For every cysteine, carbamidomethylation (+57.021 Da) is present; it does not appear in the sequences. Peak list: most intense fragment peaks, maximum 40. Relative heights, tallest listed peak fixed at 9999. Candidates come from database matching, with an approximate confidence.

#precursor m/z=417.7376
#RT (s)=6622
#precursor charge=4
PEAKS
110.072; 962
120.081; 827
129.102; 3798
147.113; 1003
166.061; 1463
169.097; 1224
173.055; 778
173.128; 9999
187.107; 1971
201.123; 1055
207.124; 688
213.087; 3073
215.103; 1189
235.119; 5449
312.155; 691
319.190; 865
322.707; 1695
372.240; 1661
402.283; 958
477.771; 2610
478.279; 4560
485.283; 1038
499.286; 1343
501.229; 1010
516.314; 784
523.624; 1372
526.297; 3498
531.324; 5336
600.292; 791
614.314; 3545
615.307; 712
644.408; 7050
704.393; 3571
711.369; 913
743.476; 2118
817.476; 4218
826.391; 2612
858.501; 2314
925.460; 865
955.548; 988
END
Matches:
1. VDGAKELPDVLERVK, near certain, 99%
PTMs: none
Elemental formula: C73H126N20O24
Monoisotopic mass: 1666.9254 Da
Taxon: Homo sapiens
Precursor neutral mass: 1666.921 Da
What each peak is: 147.113 [y1], 402.283 [y3], 531.324 [y4], 644.408 [y5], 322.707 [y5²⁺], 743.476 [y6], 372.240 [y6²⁺], 858.501 [y7], 955.548 [y8], 478.279 [y8²⁺], 319.190 [y8³⁺], 485.283 [y13³⁺], 523.624 [y14³⁺], 215.103 [b2], 600.292 [b6], 925.460 [b9], 129.102 [y1-H2O], 187.107 [a2], 312.155 [internal PDV]

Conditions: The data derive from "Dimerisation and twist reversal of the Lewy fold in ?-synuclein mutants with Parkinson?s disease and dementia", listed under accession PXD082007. The origin of the sample is Homo sapiens. Sample conditions: material: brain; extract: sarkosyl-insoluble fraction; method: label-free LC-MS/MS, Q Exactive Plus. Proteins were digested with trypsin. Fragmentation type: HCD.